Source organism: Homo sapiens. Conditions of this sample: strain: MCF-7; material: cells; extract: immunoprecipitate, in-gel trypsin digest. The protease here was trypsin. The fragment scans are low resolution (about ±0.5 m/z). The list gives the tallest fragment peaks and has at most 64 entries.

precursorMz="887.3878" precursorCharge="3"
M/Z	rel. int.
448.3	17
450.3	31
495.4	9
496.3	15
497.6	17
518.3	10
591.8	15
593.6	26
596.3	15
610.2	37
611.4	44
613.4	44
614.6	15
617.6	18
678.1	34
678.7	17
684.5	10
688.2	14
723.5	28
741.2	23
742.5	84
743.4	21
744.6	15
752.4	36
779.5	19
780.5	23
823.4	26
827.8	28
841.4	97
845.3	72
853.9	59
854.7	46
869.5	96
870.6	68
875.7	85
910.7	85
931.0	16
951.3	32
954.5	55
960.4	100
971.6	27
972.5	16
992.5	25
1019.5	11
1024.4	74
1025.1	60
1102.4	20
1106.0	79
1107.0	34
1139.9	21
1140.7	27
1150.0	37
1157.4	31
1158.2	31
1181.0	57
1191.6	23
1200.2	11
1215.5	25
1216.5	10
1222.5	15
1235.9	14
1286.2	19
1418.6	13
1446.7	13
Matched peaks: [(450.3, "y4"), (613.4, "y5 +Y"), (742.5, "y6 +E"), (841.4, "y7 +V"), (954.5, "y8 +L"), (1446.7, "y12"), (752.4, "y13^2+ +G"), (448.3, "b3 +YHF"), (688.2, "b12^2+"), (723.5, "b13^2+ +A"), (780.5, "b14^2+ +N"), (853.9, "b15^2+ +M(+15.99)"), (910.7, "b16^2+ +L"), (960.4, "b17^2+ +V"), (1024.4, "b18^2+ +E"), (1106.0, "b19^2+ +Y"), (1200.2, "b21^2+ +ST"), (596.3, "y5-NH3"), (823.4, "y7-H2O"), (1140.7, "b20-H2O^2+"), (743.4, "y6 isotope")]
Peptide: YHFLHSADGEGC(+57.02)ANM(+15.99)LVEYSTSR (confidence 99%)
Modifications: carbamidomethylation on C12 and oxidation on M15
Theoretical neutral mass: 2659.1431 Da
Error: -0.6 ppm
Explained intensity: 43%
Bonds covered: 12 of 22
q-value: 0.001
Source protein: Golgi to ER traffic protein 4 homolog (GET4, Q7L5D6)
Position in protein: 164-186
Species: Homo sapiens
Precursor neutral mass: 2659.142 Da